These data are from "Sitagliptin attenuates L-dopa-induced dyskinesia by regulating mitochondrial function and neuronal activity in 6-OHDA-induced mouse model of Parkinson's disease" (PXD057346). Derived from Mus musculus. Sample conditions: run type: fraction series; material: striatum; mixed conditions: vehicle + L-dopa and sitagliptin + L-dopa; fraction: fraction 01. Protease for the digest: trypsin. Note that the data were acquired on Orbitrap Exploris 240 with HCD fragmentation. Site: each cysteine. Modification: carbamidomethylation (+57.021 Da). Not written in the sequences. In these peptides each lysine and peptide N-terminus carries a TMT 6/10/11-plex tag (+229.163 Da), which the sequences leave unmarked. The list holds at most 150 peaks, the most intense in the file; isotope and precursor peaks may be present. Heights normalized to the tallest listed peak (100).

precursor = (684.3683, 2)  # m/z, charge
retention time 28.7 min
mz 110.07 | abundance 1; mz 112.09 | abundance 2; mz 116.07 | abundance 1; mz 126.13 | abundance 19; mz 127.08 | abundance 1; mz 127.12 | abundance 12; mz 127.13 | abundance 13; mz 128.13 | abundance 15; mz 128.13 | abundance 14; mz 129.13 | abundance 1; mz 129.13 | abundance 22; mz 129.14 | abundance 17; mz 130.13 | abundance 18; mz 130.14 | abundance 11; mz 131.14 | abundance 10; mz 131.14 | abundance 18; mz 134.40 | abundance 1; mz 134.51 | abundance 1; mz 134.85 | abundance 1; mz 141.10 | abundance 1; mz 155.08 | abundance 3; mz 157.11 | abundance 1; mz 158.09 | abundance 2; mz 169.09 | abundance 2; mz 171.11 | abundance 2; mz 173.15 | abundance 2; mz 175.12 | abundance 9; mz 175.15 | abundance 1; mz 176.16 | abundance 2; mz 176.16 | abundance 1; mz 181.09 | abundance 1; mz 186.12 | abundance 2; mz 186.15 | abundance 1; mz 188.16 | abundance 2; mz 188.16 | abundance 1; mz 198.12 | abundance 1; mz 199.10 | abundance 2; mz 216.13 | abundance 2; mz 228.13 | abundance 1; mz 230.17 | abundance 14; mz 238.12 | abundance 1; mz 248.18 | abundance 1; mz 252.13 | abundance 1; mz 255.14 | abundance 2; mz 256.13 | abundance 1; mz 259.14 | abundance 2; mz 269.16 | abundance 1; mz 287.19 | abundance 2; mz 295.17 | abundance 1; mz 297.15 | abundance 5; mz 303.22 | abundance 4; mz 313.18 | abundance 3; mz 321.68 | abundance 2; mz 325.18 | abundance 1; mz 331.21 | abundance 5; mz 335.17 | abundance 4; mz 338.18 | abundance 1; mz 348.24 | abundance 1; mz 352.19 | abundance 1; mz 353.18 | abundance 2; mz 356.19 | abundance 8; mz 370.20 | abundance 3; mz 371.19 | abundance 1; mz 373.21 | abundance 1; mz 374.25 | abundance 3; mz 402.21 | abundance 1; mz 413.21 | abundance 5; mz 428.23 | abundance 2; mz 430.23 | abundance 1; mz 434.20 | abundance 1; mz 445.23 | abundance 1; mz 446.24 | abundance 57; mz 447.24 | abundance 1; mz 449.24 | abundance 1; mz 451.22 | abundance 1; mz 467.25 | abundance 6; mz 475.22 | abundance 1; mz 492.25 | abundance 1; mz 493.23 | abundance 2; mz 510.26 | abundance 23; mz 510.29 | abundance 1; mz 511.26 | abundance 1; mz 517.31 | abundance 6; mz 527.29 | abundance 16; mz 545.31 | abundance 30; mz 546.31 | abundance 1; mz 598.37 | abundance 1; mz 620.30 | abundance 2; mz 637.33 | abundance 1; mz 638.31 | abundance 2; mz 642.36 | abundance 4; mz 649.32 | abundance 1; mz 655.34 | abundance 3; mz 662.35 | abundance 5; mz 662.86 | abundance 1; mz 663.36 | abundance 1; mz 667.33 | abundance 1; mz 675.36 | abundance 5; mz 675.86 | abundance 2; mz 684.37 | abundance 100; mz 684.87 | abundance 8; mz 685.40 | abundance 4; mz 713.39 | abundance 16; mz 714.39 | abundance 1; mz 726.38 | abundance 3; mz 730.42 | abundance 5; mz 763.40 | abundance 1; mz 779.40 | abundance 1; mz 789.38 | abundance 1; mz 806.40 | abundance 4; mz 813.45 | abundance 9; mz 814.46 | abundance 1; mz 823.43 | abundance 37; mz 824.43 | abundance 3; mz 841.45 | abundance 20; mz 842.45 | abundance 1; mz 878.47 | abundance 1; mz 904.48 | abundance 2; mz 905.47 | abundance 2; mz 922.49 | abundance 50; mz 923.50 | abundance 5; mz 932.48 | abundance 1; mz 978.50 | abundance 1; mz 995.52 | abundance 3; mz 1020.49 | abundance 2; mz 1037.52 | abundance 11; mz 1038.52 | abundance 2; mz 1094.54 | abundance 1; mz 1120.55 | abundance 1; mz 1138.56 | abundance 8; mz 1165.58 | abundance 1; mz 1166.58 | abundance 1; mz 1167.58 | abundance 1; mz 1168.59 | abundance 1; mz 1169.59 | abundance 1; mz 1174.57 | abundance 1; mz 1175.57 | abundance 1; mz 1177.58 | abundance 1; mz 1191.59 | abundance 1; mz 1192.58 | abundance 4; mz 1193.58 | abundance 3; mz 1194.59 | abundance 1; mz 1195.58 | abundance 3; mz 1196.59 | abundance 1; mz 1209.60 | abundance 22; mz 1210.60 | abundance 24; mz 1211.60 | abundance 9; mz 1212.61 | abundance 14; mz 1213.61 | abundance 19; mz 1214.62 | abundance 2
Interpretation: TDVPAQPGPTR
Posterior probability: 99%
Mods: only the fixed ones | Chemical formula: C56[13C]4H99N16[15N]O19 | Intensity explained: 78% | Cleavages seen: 9 of 10 | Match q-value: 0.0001 | Precursor neutral mass: 1366.722 Da | Residues whose order the peaks leave open: P9-T10
Peak labels: 684.37 parent++; 446.24 b_2; 922.49 y_9; 823.43 y_8; 545.31 b_3; 510.26 y_5-NH3; 129.13 tag reporter; 841.45 b_6; 126.13 tag reporter; 130.13 tag reporter; 131.14 tag reporter; 129.14 tag reporter; 713.39 b_5; 527.29 y_5; 128.13 tag reporter; 230.17 cleaved tag; 128.13 tag reporter; 127.13 tag reporter; 127.12 tag reporter; 130.14 tag reporter; 1037.52 y_10; 131.14 tag reporter; 175.12 y_1; 813.45 a_6; 684.87 parent++ iso1; 356.19 y_3-NH3; 517.31 a_3; 297.15 int PAQ; 413.21 y_4-NH3; 923.50 y_9 iso1; 331.21 b_1; 675.36 parent-H2O++; 303.22 a_1; 642.36 b_4; 806.40 y_8-NH3; 685.40 a_5; 995.52 b_8; 824.43 y_8 iso1; 155.08 int PG; 655.34 y_6; 726.38 y_7; 638.31 y_6-NH3; 905.47 y_9-NH3; 112.09 immonium R-NH3; 158.09 y_1-NH3; 255.14 y_5-H2O++; 428.23 b_2-H2O; 199.10 int PT; 904.48 y_9-H2O; 353.18 int PGPT; 1038.52 y_10 iso1; 675.86 parent-H2O++ iso1; 169.09 int PA; 1020.49 y_10-NH3; 171.11 int PT-CO; 259.14 y_2-NH3; 430.23 y_4; 546.31 b_3 iso1; 373.21 y_3; 447.24 b_2 iso1; 256.13 int GPT; 157.11 y_1-H2O; 181.09 int PT-H2O; 978.50 b_8-NH3; 637.33 y_6-H2O; 238.12 int GPT-H2O; 842.45 b_6 iso1; 511.26 y_5-NH3 iso1; 127.08 int PG-CO; 814.46 a_6 iso1; 252.13 int PGP; 129.13 tag reporter; 141.10 int PA-CO; 714.39 b_5 iso1; 451.22 int PAQPG